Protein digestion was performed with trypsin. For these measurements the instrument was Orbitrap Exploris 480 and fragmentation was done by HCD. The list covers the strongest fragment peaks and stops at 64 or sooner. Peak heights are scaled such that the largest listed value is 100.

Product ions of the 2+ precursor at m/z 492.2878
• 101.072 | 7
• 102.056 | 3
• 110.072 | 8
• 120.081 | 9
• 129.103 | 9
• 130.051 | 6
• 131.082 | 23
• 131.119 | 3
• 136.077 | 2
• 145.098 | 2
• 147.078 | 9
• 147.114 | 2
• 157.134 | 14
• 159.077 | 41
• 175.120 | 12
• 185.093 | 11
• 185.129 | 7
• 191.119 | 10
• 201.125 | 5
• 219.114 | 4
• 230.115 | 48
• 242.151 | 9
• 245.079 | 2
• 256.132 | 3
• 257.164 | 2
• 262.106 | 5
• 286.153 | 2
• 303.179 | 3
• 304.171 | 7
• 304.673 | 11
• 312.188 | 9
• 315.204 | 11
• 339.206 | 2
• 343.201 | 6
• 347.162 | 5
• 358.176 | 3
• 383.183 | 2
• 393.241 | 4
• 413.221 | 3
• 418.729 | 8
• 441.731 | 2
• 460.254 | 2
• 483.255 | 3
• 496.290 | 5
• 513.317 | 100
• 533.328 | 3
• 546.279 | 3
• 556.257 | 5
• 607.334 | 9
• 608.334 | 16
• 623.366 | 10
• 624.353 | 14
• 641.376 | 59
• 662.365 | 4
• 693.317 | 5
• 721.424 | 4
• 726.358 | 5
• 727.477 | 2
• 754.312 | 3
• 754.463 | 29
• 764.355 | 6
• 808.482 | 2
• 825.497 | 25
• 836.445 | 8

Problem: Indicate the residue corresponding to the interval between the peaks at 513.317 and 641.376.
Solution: The residue matching the gap of 128.059 is glutamine (Q), residue mass 128.059.

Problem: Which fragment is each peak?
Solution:
- y1 +R, 175.120
- y2 +Q, 303.179
- y4 +PL, 513.317
- y4²⁺, 257.164
- y5 +Q, 641.376
- y6 +I, 754.463
- y7 +A, 825.497
- b2 +SA, 159.077
- b3 +A, 230.115
- b4 +I, 343.201
- y2-NH3, 286.153
- y4-NH3, 496.290
- y5-NH3, 624.353
- a2, 131.082
- a4, 315.204
- internal-AI-CO, 157.134
- internal-AI, 185.129
- internal-IQ, 242.151
- internal-IQP, 339.206
- Q immonium, 101.072

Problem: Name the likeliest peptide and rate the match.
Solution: SAAIQPLQR 99%